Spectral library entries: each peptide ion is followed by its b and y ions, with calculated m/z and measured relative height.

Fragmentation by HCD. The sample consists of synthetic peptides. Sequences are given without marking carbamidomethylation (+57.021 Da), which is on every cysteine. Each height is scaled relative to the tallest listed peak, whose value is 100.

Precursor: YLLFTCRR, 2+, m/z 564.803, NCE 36
175.119|54 y1
277.155|100 b2
296.653|3 y4(2+)
331.220|4 y2
370.187|12 y5(2+)
390.239|15 b3
426.729|30 y6(2+)
483.271|30 y7(2+)
491.251|4 y3
592.298|10 y4
739.367|14 y5
852.451|12 y6
954.487|6 b7
965.535|1 y7

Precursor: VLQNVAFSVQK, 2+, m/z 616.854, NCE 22
147.113|14 y1
213.160|52 b2
275.171|13 y2
341.218|37 b3
374.240|8 y3
455.261|20 b4
461.272|39 y4
510.777|100 y9(2+)
554.330|39 b5
567.319|27 y10(2+)
608.340|64 y5
625.367|9 b6
679.377|89 y6
772.435|5 b7
778.446|15 y7
859.467|1 b8
892.489|39 y8
1020.547|35 y9
1086.594|2 b10
1133.631|2 y10

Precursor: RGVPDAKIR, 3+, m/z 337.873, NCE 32
175.119|37 y1
208.653|13 y3(2+)
214.130|17 b2
244.171|35 y4(2+)
288.203|100 y2
313.198|92 b3
350.211|6 y6(2+)
416.298|49 y3
487.335|35 y4
525.278|88 b5
602.362|31 y5
699.415|6 y6

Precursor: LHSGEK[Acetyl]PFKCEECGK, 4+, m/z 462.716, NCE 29
147.113|10 y1
204.134|4 y2
251.150|31 b2
338.182|7 b3
347.680|8 b6(2+)
364.165|8 y3
385.504|13 y9(3+)
395.204|1 b4
455.691|12 y7(2+)
493.208|4 y4
524.246|13 b5
529.226|17 y8(2+)
577.752|100 y9(2+)
622.250|5 y5
662.805|1 y10(2+)
694.352|3 b6
782.281|20 y6
910.376|15 y7
1057.444|9 y8

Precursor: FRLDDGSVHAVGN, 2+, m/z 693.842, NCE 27
133.061|4 y1
190.082|5 y2
289.151|3 y3
360.188|5 y4
497.247|8 y5
514.251|63 b9(2+)
532.288|4 b4
549.770|100 b10(2+)
599.304|61 b11(2+)
627.815|28 b12(2+)
647.315|9 b5
740.369|4 y8
791.368|2 b7
855.396|2 y9
890.437|14 b8
1027.496|8 b9
1098.533|3 b10

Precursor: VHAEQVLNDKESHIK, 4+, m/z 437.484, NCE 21
147.113|4 y1
205.115|1 y5(3+)
237.135|9 b2
242.648|4 y4(2+)
247.813|1 y6(3+)
260.197|2 y2
283.140|12 b5(2+)
308.172|2 b3
324.170|1 y8(3+)
332.674|2 b6(2+)
361.865|10 y9(3+)
371.216|3 y6(2+)
389.216|2 b7(2+)
394.887|3 y10(3+)
428.730|25 y7(2+)
484.288|1 y4
485.751|51 y8(2+)
504.267|4 y13(3+)
542.293|100 y9(2+)
549.953|3 y14(3+)
565.273|40 b5
591.828|34 y10(2+)
613.330|2 y5
632.320|1 b11(2+)
655.857|3 y11(2+)
664.341|18 b6
741.425|1 y6
777.425|1 b7
856.452|2 y7